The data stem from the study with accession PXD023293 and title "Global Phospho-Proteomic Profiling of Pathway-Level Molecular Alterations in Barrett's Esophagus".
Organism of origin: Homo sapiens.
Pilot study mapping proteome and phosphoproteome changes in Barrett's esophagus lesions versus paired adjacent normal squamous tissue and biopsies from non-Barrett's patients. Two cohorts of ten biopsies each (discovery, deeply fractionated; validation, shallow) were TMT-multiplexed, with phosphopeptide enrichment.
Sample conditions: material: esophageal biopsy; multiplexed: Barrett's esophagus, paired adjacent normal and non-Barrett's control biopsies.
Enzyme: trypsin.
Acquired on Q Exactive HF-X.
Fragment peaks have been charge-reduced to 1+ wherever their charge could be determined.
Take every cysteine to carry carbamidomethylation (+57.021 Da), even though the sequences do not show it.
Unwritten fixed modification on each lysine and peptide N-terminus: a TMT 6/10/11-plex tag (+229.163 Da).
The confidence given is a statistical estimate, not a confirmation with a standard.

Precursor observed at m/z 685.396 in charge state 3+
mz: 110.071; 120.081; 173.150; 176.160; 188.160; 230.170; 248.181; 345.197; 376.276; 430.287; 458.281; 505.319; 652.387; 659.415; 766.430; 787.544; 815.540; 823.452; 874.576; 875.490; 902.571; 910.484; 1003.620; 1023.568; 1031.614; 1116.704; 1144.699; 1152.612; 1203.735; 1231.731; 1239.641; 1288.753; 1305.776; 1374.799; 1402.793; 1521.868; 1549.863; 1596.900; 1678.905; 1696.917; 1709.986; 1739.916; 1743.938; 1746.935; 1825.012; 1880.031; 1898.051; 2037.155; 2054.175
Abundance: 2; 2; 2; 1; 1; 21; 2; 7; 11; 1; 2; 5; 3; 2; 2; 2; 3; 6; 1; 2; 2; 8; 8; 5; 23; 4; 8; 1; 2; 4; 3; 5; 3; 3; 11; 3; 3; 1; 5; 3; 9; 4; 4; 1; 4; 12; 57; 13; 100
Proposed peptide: DLKSELSGNFEK (99%)
Modifications: only the fixed ones
Matched intensity: 71%
Cleavages seen: 11 of 11
Organism: Homo sapiens
Precursor neutral mass: 2053.166 Da
Order not shown by the fragments: none
Annotated peaks:
y1	376.276
y2	505.319
y3	652.387
y4	766.430
y5	823.452
y6	910.484
y7	1023.568
y8	1152.612
y9	1239.641
y10	1596.900
y11	1709.986
b1	345.197
b2	458.281
b3	815.540
b4	902.571
b5	1031.614
b6	1144.699
b7	1231.731
b8	1288.753
b9	1402.793
b10	1549.863
b11	1678.905
a2	430.287
a3	787.544
a4	874.576
a5	1003.620
a6	1116.704
a7	1203.735
a9	1374.799
a10	1521.868
precursor	2054.175
imm(F)	120.081
whole tag	230.170